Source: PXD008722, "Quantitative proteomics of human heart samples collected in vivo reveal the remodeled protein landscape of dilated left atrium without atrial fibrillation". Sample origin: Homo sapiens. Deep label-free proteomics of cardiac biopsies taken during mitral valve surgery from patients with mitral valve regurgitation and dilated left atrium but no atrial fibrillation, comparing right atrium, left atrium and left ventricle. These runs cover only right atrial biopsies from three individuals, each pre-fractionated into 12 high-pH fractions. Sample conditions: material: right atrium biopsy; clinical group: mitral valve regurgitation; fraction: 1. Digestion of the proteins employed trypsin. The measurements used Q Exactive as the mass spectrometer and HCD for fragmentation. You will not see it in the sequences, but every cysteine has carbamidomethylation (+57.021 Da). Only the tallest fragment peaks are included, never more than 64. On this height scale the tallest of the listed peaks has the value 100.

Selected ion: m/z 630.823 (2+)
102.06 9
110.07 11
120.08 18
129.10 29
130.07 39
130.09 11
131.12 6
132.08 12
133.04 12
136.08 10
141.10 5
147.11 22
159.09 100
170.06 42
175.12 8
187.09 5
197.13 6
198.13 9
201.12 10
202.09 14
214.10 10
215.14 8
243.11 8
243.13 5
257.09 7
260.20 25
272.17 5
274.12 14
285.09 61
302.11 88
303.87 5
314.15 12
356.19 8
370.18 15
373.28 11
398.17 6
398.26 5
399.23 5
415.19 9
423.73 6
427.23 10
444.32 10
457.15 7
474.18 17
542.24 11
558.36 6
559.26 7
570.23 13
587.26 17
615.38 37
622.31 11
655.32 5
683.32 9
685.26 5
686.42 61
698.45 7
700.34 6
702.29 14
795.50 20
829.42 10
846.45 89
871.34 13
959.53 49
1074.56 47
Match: WDICAGNAILK [0.99]
Mods: only the fixed ones
Elemental formula: C56H89N15O16S
Calculated monoisotopic mass: 1259.6332 Da
Cleavages seen: 10 of 10
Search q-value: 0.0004
Protein: Golgi-resident adenosine 3',5'-bisphosphate 3'-phosphatase (BPNT2, Q9NX62)
Precursor neutral mass: 1259.631 Da
Fragment matches: {"y1-H2O": 129.10, "y1-NH3": 130.09, "imm(C(cam))": 133.04, "y1": 147.11, "imm(W)": 159.09, "int(AGN)": 243.11, "y2": 260.20, "a2": 274.12, "b2": 302.11, "int(AGNA)": 314.15, "int(GNAI)": 356.19, "y3": 373.28, "b3": 415.19, "y8 2+": 423.73, "y4": 444.32, "y5": 558.36, "y6": 615.38, "parent-NH3 2+": 622.31, "y7": 686.42, "y8-NH3": 829.42, "y8": 846.45, "b8-NH3": 871.34, "y9": 959.53, "y10": 1074.56}